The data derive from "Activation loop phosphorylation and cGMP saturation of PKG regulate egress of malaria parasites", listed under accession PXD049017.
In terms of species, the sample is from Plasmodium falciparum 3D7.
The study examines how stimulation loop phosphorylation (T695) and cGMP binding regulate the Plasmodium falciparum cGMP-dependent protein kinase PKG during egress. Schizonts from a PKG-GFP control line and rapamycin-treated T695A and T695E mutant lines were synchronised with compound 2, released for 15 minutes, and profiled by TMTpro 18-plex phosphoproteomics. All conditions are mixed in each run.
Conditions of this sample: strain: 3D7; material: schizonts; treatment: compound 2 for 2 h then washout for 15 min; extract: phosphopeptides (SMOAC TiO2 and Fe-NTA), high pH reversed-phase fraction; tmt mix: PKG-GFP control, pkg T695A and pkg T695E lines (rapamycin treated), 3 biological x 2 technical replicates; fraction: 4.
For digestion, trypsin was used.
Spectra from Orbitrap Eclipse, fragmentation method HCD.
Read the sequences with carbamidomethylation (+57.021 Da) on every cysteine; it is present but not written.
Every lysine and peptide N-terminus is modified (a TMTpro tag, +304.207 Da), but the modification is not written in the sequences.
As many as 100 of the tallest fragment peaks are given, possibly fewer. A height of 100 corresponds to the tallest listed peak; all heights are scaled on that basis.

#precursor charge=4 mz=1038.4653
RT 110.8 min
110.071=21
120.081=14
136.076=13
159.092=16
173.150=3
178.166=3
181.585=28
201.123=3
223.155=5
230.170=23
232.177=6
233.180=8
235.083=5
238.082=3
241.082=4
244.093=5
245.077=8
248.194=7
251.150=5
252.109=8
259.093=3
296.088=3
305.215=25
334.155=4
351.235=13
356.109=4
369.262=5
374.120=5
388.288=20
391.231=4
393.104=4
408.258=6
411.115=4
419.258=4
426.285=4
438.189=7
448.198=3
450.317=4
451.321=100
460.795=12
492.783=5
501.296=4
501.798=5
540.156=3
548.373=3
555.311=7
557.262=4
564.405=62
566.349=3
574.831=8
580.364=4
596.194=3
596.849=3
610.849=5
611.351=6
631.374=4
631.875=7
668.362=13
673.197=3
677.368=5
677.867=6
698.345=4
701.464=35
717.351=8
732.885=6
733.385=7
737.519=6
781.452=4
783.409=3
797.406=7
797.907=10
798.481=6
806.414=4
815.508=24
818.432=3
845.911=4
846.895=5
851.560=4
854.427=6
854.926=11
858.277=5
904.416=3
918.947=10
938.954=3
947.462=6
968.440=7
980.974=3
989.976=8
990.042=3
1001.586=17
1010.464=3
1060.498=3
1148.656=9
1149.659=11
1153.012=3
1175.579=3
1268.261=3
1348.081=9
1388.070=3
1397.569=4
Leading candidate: KNS[Phospho]GNEDEENEGQS[Phospho]DDEEDIFWNHLK
Confidence: 99%
Modifications: phosphorylation on S3 and phosphorylation on S14
Molecular formula: C151[13C]21H261N39[15N]6O69P2
Bond coverage: 10 of 25
Taxon: Plasmodium falciparum
Precursor neutral mass: 4149.832 Da
Order not shown by the fragments: S3-D7, E8-D19
Assigned peaks: [(110.071, "imm. H"), (120.081, "imm. F"), (159.092, "imm. W"), (223.155, "int HL-CO"), (241.082, "int EE-H2O"), (244.093, "int NE"), (245.077, "int ED"), (251.150, "int HL"), (252.109, "int NH"), (259.093, "int EE"), (305.215, "intact tag"), (334.155, "int FW"), (351.235, "y3++"), (356.109, "int EDE-H2O"), (369.262, "b1++"), (374.120, "int EDE"), (408.258, "y4++"), (426.285, "b2++"), (438.189, "int WNH"), (448.198, "int FWN"), (451.321, "y1"), (460.795, "b3-H3PO4++"), (492.783, "y5-NH3++"), (501.296, "y5++"), (501.798, "y5++ 13C"), (564.405, "y2"), (574.831, "y6++"), (610.849, "b6-H3PO4++"), (611.351, "b6-H3PO4++ 13C"), (631.374, "y7++"), (668.362, "b7-H3PO4++"), (701.464, "y3"), (717.351, "b7++"), (732.885, "b8-H3PO4++"), (733.385, "b8-H3PO4++ 13C"), (737.519, "b1"), (797.406, "b9-H3PO4++"), (797.907, "b9-H3PO4++ 13C"), (798.481, "y4-NH3"), (815.508, "y4"), (851.560, "b2"), (854.427, "b10-H3PO4++"), (854.926, "b10-H3PO4++ 13C"), (918.947, "b11-H3PO4++"), (947.462, "b12-H3PO4++"), (1001.586, "y5"), (1148.656, "y6"), (1149.659, "y6 13C")]